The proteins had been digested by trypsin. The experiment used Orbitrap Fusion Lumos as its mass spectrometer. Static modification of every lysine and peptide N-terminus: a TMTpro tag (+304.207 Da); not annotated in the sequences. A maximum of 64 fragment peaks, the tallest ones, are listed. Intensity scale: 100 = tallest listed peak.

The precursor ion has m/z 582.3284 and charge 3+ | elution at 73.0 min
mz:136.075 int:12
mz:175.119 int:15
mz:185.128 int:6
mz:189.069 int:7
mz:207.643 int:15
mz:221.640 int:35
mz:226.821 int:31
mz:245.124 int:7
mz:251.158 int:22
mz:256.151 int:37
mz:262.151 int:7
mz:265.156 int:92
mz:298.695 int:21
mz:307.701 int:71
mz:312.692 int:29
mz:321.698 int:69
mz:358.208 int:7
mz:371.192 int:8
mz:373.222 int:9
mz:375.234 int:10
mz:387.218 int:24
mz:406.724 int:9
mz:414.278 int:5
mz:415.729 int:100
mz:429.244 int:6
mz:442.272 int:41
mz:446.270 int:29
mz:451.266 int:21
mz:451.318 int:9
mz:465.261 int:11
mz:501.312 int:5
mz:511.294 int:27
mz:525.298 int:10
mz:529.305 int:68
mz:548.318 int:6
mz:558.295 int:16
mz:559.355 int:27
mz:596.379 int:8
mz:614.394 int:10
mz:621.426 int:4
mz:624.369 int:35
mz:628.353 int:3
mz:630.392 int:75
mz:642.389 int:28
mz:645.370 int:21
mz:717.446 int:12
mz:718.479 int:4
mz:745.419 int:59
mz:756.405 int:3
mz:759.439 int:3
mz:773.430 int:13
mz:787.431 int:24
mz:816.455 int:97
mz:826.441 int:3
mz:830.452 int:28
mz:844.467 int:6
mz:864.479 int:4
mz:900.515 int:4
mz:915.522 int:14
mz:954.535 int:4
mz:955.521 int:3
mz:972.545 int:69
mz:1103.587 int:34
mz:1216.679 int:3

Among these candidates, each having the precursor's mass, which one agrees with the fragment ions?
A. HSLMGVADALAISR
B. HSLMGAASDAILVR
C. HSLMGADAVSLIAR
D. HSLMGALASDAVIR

Which one? A, HSLMGVADALAISR. Matched b and y ion counts: 24 for A, 15 for B, 16 for C and 15 for D.

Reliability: 99%
Peak annotations: 415.729 = b5++; 816.455 = y8; 265.156 = b2++; 630.392 = y6; 321.698 = b3++; 972.545 = y10; 529.305 = b2; 745.419 = y7; 442.272 = b1; 256.151 = b2-H2O++; 221.640 = b1++; 1103.587 = y11; 312.692 = b3-H2O++; 446.270 = y4; 830.452 = b5; 642.389 = b3; 559.355 = y5; 511.294 = b2-H2O; 387.218 = b4++; 558.295 = b8++; 175.119 = y1; 915.522 = y9; 773.430 = b4; 465.261 = b6++; 375.234 = y3; 614.394 = a3; 406.724 = b5-H2O++; 371.192 = int ADAL; 358.208 = y3-NH3; 262.151 = y2; 245.124 = y2-NH3; 189.069 = int MG; 185.128 = int AL; 429.244 = y4-NH3; 414.278 = a1; 501.312 = a2; 954.535 = y10-H2O; 955.521 = y10-NH3; 1216.679 = y12
Further peaks fit a co-eluting peptide: GYVYIAQPPLYR [z=3] - 451.266 = y3; 525.298 = b2; 548.318 = y4; 624.369 = b3; 645.370 = y5; 787.431 = b4; 844.467 = y7; 900.515 = b5